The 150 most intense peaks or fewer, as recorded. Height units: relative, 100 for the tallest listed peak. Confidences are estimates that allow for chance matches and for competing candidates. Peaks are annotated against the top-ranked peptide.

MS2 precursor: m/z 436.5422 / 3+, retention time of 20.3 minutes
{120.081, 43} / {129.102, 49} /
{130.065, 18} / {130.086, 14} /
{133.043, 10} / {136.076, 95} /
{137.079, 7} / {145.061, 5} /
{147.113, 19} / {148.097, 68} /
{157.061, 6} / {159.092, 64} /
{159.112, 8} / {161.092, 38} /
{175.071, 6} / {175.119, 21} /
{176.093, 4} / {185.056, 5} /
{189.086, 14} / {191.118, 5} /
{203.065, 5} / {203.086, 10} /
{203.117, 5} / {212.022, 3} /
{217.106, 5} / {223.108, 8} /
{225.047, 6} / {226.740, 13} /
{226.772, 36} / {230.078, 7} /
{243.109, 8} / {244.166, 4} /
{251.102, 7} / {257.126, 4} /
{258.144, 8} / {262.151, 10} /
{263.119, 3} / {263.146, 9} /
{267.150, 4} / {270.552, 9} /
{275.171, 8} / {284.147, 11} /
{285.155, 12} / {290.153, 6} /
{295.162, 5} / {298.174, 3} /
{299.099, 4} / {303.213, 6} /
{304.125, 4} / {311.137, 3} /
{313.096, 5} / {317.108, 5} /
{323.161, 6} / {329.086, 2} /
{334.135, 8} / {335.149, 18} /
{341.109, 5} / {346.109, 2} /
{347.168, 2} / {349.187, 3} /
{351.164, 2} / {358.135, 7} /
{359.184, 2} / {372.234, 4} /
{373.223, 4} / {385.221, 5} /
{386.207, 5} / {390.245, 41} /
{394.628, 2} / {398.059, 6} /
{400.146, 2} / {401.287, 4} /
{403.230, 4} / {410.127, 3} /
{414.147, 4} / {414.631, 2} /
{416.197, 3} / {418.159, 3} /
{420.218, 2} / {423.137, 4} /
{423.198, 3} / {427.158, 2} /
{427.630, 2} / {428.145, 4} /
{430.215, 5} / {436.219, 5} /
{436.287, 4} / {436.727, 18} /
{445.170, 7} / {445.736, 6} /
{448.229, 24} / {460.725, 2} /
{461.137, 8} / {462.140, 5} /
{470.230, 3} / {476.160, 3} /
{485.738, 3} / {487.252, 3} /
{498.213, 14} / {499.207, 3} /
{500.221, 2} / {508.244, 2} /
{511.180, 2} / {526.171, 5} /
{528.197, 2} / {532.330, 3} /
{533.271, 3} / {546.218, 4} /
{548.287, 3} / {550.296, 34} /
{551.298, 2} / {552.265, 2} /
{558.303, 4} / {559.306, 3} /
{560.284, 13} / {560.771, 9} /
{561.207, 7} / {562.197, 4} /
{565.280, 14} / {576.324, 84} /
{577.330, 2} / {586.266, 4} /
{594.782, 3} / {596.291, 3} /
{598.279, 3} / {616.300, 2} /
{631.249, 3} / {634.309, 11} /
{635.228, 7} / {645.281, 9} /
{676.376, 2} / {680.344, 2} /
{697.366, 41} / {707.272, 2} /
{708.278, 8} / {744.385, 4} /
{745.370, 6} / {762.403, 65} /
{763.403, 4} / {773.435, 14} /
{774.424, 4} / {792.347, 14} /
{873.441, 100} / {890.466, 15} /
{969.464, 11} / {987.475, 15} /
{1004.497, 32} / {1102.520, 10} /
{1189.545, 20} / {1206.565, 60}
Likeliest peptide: unidentified

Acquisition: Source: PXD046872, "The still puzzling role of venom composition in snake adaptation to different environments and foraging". Recorded for this sample: material: venom (pooled per species); extract: in-solution tryptic digest (FASP); setting: wild-caught, Amazon rainforest. The peptides come from proteins digested with trypsin. MS instrument: Orbitrap Exploris 480.